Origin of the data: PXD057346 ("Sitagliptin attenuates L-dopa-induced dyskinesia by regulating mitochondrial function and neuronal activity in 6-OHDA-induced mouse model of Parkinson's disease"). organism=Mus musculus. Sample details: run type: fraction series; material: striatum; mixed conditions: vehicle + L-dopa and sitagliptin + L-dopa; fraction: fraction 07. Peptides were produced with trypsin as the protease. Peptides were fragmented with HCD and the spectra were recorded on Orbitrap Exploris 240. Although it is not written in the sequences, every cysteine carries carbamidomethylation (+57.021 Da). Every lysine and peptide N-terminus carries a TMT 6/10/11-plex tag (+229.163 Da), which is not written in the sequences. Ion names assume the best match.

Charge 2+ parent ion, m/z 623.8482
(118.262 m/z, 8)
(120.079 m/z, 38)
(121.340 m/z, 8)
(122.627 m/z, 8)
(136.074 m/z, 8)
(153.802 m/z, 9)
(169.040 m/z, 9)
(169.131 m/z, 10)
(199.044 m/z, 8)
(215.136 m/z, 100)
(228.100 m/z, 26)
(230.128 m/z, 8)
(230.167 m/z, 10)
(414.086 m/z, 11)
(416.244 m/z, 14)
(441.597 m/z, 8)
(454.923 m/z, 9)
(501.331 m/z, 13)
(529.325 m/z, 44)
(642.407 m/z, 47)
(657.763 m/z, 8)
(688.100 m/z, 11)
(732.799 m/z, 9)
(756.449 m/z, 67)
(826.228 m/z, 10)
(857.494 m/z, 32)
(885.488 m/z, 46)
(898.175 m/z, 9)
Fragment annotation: 215.136 y2 +PV, 416.244 b1 +W, 529.325 b2 +L, 642.407 b3 +L, 756.449 b4 +N, 885.488 b5 +E, 501.331 a2, 857.494 a5, 120.079 Imm-F, 230.167 tag ion
Ranked matches: {"WLLNEFPV": "99%"}
Mods: only the fixed ones; Explained intensity: 70%; Neutral mass: 1245.682 Da